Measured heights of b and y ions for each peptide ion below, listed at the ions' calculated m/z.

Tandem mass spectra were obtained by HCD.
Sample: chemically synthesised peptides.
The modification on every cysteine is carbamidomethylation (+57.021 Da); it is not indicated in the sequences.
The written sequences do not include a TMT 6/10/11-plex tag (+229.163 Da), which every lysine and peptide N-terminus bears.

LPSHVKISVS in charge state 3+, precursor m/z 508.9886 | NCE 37
#1 106.050  1 y1
#2 205.118  3 y2
#3 332.703  87 b4^2
#4 343.254  32 b1
#5 382.237  23 b5^2
#6 431.284  2 y6^2
#7 440.307  5 b2
#8 527.339  100 b3
#9 560.866  18 b6^2
#10 591.856  2 y9^2
#11 660.924  3 b8^2
#12 664.398  40 b4
#13 762.492  32 y5
#14 861.561  16 y6

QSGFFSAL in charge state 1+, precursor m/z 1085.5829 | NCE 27
#1 358.229  79 b1
#2 437.239  2 y4
#3 445.261  40 b2
#4 502.282  31 b3
#5 649.351  96 b4
#6 728.361  4 y7
#7 796.419  100 b5
#8 883.451  85 b6
#9 954.488  92 b7

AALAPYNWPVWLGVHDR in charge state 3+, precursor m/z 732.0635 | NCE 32
#1 175.119  10 y1
#2 290.146  3 y2
#3 301.207  2 b1
#4 348.693  1 y6^2
#5 372.244  4 b2
#6 427.205  7 y3
#7 485.328  17 b3
#8 526.273  4 y4
#9 539.793  23 y9^2
#10 556.366  99 b4
#11 583.295  36 y5
#12 632.833  6 y10^2
#13 696.379  22 y6
#14 816.482  20 b6
#15 882.458  42 y7
#16 930.525  78 b7
#17 981.526  20 y8
#18 1078.579  100 y9
#19 1116.604  21 b8
#20 1264.659  5 y10
#21 1312.725  5 b10
#22 1378.702  4 y11

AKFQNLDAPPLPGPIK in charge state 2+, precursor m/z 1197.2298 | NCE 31
#1 301.207  1 b1
#2 376.276  25 y1
#3 586.413  13 y3
#4 643.434  4 y4
#5 658.465  7 b2
#6 673.895  4 b8^2
#7 722.422  4 b9^2
#8 740.487  100 y5
#9 770.948  1 b10^2
#10 805.534  5 b3
#11 827.490  7 b11^2
#12 853.571  3 y6
#13 904.527  2 b13^2
#14 933.592  5 b4
#15 950.624  9 y7
#16 1009.596  3 b15^2
#17 1047.130  4 y15^2
#18 1047.676  62 y8
#19 1118.714  36 y9
#20 1160.719  7 b6
#21 1233.740  4 y10
#22 1275.746  68 b7
#23 1346.783  48 b8
#24 1443.836  5 b9
#25 1460.867  1 y12
#26 1653.973  24 b11
#27 1735.994  2 y14
#28 1808.047  2 b13

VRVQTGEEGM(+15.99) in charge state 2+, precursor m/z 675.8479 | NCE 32
#1 166.053  28 y1
#2 223.075  23 y2
#3 329.239  5 b1
#4 352.117  4 y3
#5 407.261  5 b5^2
#6 435.772  4 b6^2
#7 485.340  7 b2
#8 500.293  43 b7^2
#9 538.181  2 y5
#10 564.814  100 b8^2
#11 584.408  4 b3
#12 593.325  61 b9^2
#13 639.229  3 y6
#14 712.467  11 b4
#15 767.288  2 y7
#16 813.514  7 b5
#17 870.536  5 b6
#18 999.578  28 b7
#19 1022.457  3 y9
#20 1128.621  30 b8
#21 1185.642  19 b9

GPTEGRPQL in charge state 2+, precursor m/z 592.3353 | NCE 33
#1 132.102  4 y1
#2 260.160  6 y2
#3 287.192  42 b1
#4 357.213  55 y3
#5 414.232  100 b6^2
#6 462.759  6 b7^2
#7 485.292  13 b3
#8 526.788  32 b8^2
#9 570.336  79 y5
#10 614.335  60 b4
#11 671.356  9 b5
#12 800.426  6 y7
#13 827.457  9 b6
#14 897.479  26 y8

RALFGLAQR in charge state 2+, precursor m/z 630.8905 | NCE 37
#1 175.119  100 y1
#2 303.178  6 y2
#3 374.215  6 y3
#4 386.271  16 b1
#5 444.287  18 b6^2
#6 479.805  15 b7^2
#7 487.299  4 y4
#8 543.835  19 b8^2
#9 544.320  13 y5
#10 691.389  7 y6
#11 717.461  4 b4
#12 774.482  19 b5
#13 804.473  14 y7
#14 875.510  50 y8
#15 887.566  17 b6
#16 958.604  19 b7

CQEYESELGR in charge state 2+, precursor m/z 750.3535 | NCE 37
#1 175.119  78 y1
#2 232.140  19 y2
#3 345.224  86 y3
#4 390.201  59 b1
#5 474.267  9 y4
#6 518.259  35 b2
#7 555.757  1 y9^2
#8 561.299  74 y5
#9 647.302  100 b3
#10 690.342  16 y6
#11 810.365  57 b4
#12 853.405  52 y7
#13 939.408  76 b5
#14 982.448  26 y8
#15 1026.440  44 b6
#16 1110.506  39 y9
#17 1155.483  76 b7
#18 1268.567  13 b8

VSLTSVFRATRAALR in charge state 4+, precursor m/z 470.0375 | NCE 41
#1 175.119  63 y1
#2 288.203  8 y2
#3 293.693  2 y5^2
#4 329.239  33 b1
#5 354.549  3 y9^3
#6 359.240  7 y3
#7 379.735  11 y7^2
#8 387.572  2 y10^3
#9 416.271  100 b2
#10 416.583  5 y11^3
#11 430.277  21 y4
#12 450.265  8 y12^3
#13 457.786  2 y8^2
#14 483.291  9 b11^3
#15 487.960  4 y13^3
#16 506.970  4 b12^3
#17 516.970  13 y14^3
#18 529.355  51 b3
#19 530.649  4 b13^3
#20 531.320  7 y9^2
#21 560.340  6 b8^2
#22 568.344  4 b14^3
#23 586.378  4 y5
#24 624.370  7 y11^2
#25 630.402  15 b4
#26 646.382  3 b10^2
#27 674.894  10 y12^2
#28 717.434  16 b5
#29 731.436  2 y13^2
#30 759.951  3 b12^2
#31 774.952  17 y14^2

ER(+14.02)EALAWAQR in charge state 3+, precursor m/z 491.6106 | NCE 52
#1 175.119  100 y1
#2 265.168  12 b2^2
#3 303.178  14 y2
#4 329.690  25 b3^2
#5 359.213  37 b1
#6 365.208  27 b4^2
#7 374.215  36 y3
#8 421.750  28 b5^2
#9 457.269  8 b6^2
#10 529.330  4 b2
#11 560.294  18 y4
#12 631.331  21 y5
#13 658.372  7 b3
#14 729.409  12 b4
#15 744.415  7 y6
#16 815.452  10 y7
#17 842.493  9 b5
#18 913.530  6 b6
#19 944.495  4 y8

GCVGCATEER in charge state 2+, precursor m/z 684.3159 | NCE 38
#1 175.119  85 y1
#2 287.192  13 b1
#3 304.162  100 y2
#4 433.204  5 y3
#5 447.222  30 b2
#6 534.252  5 y4
#7 546.291  24 b3
#8 603.312  22 b4
#9 605.289  7 y5
#10 763.343  34 b5
#11 765.320  4 y6
#12 822.341  26 y7
#13 834.380  28 b6
#14 921.409  9 y8
#15 935.428  24 b7
#16 1064.470  33 b8
#17 1081.440  11 y9
#18 1193.513  21 b9